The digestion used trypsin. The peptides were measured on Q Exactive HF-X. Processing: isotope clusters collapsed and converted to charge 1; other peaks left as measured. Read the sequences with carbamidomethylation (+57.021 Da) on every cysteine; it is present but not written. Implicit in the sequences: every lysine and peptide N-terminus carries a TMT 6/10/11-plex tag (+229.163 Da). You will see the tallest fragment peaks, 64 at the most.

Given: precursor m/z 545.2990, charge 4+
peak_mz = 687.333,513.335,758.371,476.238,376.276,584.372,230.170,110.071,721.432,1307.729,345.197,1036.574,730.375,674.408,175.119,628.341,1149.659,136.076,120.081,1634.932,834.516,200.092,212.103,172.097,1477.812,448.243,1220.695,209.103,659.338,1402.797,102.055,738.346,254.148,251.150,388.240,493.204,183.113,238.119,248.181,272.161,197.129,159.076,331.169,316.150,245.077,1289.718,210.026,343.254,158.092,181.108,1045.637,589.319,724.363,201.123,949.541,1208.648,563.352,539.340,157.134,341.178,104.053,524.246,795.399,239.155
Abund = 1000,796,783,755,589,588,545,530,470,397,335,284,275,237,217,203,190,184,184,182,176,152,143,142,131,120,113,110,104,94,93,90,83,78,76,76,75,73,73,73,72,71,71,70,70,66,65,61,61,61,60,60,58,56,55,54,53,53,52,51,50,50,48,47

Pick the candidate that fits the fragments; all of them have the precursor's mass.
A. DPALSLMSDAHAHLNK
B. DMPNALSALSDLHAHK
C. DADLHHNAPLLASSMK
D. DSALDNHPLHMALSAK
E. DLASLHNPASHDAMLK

Answer: B
In terms of matched b and y ions, the counts are 2 for A, 14 for B, 2 for C, 2 for D and 2 for E.

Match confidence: firm
Peak identities: 104.053 Imm-M, 110.071 Imm-H, 159.076 int(SA), 181.108 int(HA-CO), 183.113 int(LS-H2O), 201.123 int(LS), 209.103 int(HA), 212.103 int(PN), 230.170 intact tag, 251.150 int(LH), 254.148 int(ALS-H2O), 272.161 int(ALS), 316.150 int(LSD), 345.197 b1+, 376.276 y1+, 448.243 a2+, 476.238 b2+, 513.335 y2+, 584.372 y3+, 659.338 a4+, 687.333 b4+, 721.432 y4+, 730.375 a5+, 758.371 b5+, 834.516 y5+, 949.541 y6+, 1036.574 y7+, 1149.659 y8+, 1220.695 y9+, 1289.718 y10-H2O+, 1307.729 y10+, 1402.797 y11-H2O+